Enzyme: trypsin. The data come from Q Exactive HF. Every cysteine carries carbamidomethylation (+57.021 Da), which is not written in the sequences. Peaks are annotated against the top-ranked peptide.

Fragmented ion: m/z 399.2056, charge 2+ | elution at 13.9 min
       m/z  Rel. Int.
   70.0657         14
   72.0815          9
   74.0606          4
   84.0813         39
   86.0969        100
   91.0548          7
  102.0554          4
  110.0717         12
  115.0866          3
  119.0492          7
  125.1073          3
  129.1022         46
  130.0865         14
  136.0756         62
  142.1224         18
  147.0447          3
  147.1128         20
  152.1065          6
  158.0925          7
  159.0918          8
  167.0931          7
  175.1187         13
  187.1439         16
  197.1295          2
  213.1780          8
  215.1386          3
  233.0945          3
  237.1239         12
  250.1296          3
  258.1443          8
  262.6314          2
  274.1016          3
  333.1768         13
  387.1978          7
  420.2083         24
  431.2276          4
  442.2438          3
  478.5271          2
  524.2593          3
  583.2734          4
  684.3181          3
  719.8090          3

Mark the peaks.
[(74.0606, "immonium T"), (84.0813, "immonium K-NH3"), (86.0969, "immonium L/I"), (102.0554, "immonium E"), (129.1022, "y1-H2O"), (130.0865, "y1-NH3"), (136.0756, "immonium Y"), (147.1128, "y1"), (187.1439, "a2"), (197.1295, "b2-H2O"), (215.1386, "b2"), (258.1443, "y2-H2O"), (274.1016, "SGE internal"), (333.1768, "y3"), (420.2083, "y4"), (583.2734, "y5"), (684.3181, "y6")]

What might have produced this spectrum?
LTYSGEK - 0.99

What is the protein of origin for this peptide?
ATP-dependent RNA helicase SUPV3L1/SUV3 (SAMN04488557_3139, A0A1I7NS09, Hyphomicrobium facile), residues 156 to 162.

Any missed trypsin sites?
Zero.

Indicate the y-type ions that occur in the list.
y1, y3, y4, y5 and y6.

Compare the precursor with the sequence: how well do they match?
Calc. m/z 399.2056, error 0.0 ppm.